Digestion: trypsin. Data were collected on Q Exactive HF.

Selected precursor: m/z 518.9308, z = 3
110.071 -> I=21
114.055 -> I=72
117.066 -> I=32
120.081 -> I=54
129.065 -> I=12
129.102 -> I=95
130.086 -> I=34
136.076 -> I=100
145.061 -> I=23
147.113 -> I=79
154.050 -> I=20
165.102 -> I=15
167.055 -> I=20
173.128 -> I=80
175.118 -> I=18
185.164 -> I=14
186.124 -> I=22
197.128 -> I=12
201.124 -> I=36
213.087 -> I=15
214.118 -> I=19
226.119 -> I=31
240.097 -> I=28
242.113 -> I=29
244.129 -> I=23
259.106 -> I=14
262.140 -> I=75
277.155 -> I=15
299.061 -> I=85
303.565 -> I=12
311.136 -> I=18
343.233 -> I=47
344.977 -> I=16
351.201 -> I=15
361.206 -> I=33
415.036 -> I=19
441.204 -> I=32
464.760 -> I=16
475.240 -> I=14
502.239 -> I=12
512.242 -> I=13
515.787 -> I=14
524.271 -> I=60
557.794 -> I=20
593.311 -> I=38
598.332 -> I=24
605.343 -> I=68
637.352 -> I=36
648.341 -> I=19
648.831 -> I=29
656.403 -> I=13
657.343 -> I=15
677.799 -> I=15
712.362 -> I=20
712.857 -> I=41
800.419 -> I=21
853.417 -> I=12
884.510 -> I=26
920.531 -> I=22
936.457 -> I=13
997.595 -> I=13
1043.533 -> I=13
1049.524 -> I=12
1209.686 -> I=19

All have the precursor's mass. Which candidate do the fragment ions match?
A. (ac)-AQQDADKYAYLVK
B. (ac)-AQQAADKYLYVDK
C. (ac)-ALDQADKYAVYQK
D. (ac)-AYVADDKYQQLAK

Candidate B, (ac)-AQQAADKYLYVDK. Count of matched b and y ions: 6 for A, 15 for B, 2 for C and 2 for D.

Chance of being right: 99%
Fragment ions: 136.08 (immonium Y), 129.10 (y1-H2O), 147.11 (y1), 262.14 (y2), 114.06 (b1), 524.27 (y4), 712.86 (y12-NH3++), 593.31 (y10++), 637.35 (y5), 130.09 (y1-NH3), 361.21 (y3), 441.20 (b4), 242.11 (b2), 648.83 (y11-NH3++), 244.13 (y2-H2O), 800.42 (y6), 712.36 (y12-H2O++), 557.79 (y9++), 214.12 (a2), 648.34 (y11-H2O++), 464.76 (y7++), 277.16 (internal YL), 657.34 (y11++), 1043.53 (y8), 512.24 (b5)